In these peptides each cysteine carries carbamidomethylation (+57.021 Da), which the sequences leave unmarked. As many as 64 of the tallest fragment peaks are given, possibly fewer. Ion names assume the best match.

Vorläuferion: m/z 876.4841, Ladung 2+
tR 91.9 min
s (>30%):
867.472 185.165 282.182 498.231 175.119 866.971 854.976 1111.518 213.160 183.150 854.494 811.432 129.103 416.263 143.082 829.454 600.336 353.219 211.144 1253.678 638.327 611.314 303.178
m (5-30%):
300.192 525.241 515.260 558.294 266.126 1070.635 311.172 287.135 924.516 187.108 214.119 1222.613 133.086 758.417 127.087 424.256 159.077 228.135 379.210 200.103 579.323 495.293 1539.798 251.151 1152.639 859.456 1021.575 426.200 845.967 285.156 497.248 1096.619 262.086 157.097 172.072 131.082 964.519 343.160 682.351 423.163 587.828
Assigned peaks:
498.231  y4
611.314  y5 +I
811.432  y7 +TV
924.516  y8 +L
1253.678  y11 +TDL
1539.798  y14 +SAQ
213.160  b2 +LV
300.192  b3 +S
600.336  b6 +AQT
343.160  y3-H2O
282.182  b3-H2O
353.219  b4-H2O
185.165  a2
867.472  p-H2O²⁺
287.135  internal-SAQ
379.210  internal-IHQ
ID: LVSAQTDLLTVIHQVD (confidence 99%)
Mods: none
Formula: C77H130N20O26
Calculated mass: 1750.9465 Da
Share of listed intensity explained: 35%
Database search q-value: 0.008
Protein: Toluene efflux pump periplasmic linker protein TtgA (ttgA, A0A0S4KRY5)
Position in protein: 192-207
Protein's organism: Candidatus Nitrospira

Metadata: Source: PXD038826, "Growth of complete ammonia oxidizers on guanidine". The origin of the sample is Candidatus Nitrospira inopinata. Digest: trypsin. These are HCD spectra acquired on Q Exactive HF.